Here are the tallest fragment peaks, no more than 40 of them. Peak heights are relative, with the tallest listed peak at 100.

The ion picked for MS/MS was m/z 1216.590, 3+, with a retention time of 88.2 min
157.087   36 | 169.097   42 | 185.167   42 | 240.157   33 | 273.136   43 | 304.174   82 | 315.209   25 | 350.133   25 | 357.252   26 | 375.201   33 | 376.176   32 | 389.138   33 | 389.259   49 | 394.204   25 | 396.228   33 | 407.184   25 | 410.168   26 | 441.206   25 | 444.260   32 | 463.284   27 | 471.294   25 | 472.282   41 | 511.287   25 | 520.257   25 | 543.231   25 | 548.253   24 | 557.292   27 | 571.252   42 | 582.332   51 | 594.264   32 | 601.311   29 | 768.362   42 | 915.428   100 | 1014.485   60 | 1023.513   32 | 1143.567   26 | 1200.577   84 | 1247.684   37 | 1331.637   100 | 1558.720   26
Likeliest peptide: IVGFVASADDFSGQPAVVNGASNLMGEVFGEAGAHAR (prob. 60%)
Observed mass: 3646.748 Da
Ions assigned: 768.362 -> y(8), 915.428 -> y(9), 1014.485 -> y(10), 1143.567 -> y(11), 1200.577 -> y(12), 1331.637 -> y(13), 1558.720 -> y(15), 376.176 -> y(8)-NH3++, 185.167 -> a(2), 350.133 -> DFS internal, 375.201 -> GFVA internal

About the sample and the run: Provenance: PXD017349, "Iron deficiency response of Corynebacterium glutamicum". Taxonomy: Corynebacterium glutamicum ATCC 13032. Sample conditions: strain: ATCC 13032; genotype: wild type; material: cells; medium: glucose minimal medium; time: late exponential phase; treatment: regular iron; dose: 36 µM iron. Digestion enzyme: trypsin. Measured on TripleTOF 6600.